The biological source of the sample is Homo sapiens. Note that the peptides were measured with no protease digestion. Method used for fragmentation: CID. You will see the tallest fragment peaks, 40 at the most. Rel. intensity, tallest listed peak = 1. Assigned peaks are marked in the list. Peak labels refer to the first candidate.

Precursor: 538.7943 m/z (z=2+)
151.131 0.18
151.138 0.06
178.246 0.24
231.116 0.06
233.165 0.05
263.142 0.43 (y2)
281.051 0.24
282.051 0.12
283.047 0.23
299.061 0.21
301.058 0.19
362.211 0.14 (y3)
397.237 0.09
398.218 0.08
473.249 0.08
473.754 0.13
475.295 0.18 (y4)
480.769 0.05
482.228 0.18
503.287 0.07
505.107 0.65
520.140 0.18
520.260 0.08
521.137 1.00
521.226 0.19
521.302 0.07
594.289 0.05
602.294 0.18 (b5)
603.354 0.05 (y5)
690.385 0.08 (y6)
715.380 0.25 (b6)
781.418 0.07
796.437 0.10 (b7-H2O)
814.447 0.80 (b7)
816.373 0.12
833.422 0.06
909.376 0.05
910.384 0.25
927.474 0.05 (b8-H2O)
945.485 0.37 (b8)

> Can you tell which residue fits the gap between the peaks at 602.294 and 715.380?
Spacing 113.086 -> leucine or isoleucine (L/I), residue mass 113.084.

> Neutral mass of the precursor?
The value is 1075.574 Da, the product of (m/z − 1.00728) and 2.

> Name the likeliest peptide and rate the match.
SLWSQLVML (secure)